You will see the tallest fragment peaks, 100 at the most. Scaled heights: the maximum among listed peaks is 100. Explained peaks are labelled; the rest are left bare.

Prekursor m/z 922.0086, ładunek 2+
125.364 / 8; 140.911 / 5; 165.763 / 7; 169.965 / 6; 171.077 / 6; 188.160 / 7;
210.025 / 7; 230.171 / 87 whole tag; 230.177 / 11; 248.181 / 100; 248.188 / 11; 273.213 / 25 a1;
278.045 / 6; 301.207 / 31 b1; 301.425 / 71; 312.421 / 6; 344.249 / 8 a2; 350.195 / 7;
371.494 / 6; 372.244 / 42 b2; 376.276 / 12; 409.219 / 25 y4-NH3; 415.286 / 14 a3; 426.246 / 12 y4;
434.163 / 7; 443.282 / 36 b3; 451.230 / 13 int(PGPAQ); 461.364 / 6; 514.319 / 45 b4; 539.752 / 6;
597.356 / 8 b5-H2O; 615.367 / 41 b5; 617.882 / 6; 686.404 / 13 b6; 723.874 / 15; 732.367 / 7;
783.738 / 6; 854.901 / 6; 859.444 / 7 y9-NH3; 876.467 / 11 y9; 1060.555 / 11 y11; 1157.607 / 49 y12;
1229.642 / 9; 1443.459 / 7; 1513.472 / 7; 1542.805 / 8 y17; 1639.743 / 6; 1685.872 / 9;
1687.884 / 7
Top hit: [TMT6plex]-AAAATAPPSPGPAQPGPR
Probability correct: 99%
PTMs: a TMT 6/10/11-plex tag on the N-terminus | Calculated mass: 1841.9951 Da | Error: +4.1 ppm | Protein's organism: Mus musculus | Measured neutral mass: 1842.003 Da | Order not fixed by the main ion series: P8-S9, P10-Q14, P15-R18

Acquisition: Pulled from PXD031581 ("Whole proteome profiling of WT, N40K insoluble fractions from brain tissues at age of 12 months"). The specimen is from Mus musculus. Hippocampus extracted with RIPA; insoluble pellet in 8 M urea/2% SDS, in-gel digestion, TMT labeling, basic pH RP-HPLC into 80 fractions, 2.5 h C18 nanoLC gradient, Q Exactive HF data-dependent MS/MS. Sample details: run type: fraction series; material: hippocampus; time: 12 months of age; extract: RIPA-insoluble fraction (8 M urea, 2% SDS); tmt mix: wild type and N40K transgenic; fraction: 33. Proteins were proteolysed with trypsin. Fragmentation was carried out by HCD, with Q Exactive HF as the instrument.